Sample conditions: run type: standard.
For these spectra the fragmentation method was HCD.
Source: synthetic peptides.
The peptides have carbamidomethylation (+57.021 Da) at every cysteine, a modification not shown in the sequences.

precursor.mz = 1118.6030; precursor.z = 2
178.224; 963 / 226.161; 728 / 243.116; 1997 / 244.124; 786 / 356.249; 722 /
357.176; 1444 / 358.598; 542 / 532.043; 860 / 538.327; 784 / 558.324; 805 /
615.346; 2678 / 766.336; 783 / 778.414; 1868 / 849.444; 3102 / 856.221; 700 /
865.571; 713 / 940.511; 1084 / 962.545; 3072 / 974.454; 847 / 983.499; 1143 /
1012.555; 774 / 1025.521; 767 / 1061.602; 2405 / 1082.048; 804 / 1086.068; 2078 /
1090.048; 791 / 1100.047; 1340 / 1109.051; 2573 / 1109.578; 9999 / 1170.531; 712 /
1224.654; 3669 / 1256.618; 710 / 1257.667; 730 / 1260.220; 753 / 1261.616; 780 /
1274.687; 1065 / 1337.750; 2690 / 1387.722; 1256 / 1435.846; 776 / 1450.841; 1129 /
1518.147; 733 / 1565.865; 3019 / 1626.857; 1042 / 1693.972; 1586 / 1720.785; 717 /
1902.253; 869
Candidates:
1. QEVWKDLLYVIAYGPSQVK	99%
PTMs: none | Molecular formula: C106H162N24O29 | Calculated monoisotopic mass: 2235.1940 Da | Matched intensity: 59% | Neutral mass: 2235.191 Da | Order not shown by the fragments: Q1-V3, P15-K19
Fragment annotation:
  357.176 b(3)
  558.324 y(5)
  615.346 y(6)
  778.414 y(7)
  849.444 y(8)
  940.511 y(16)^2
  962.545 y(9)
  1012.555 b(8)
  1061.602 y(10)
  1109.578 prec-H2O^2
  1224.654 y(11)
  1257.667 b(10)-NH3
  1274.687 b(10)
  1337.750 y(12)
  1450.841 y(13)
  1565.865 y(14)
  1693.972 y(15)